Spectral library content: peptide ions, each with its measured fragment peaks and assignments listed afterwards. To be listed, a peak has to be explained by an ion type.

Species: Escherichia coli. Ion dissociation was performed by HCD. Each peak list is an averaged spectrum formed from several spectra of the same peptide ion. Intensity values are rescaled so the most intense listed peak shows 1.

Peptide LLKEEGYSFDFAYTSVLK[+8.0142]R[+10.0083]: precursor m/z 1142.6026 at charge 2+
102.055(0.08) = immonium E
120.081(0.39) = immonium F
136.075(1.00) = immonium Y
185.127(0.60) = y1
199.180(0.20) = a2
227.175(0.08) = b2
321.235(0.07) = y2
434.319(0.09) = y3
620.419(0.08) = y5
721.466(0.11) = y6
884.531(0.12) = y7
955.564(0.14) = y8
1102.636(0.32) = y9
1217.662(0.14) = y10
1364.731(0.10) = y11
1451.763(0.17) = y12
1671.846(0.10) = y14
Estimated probability: 99%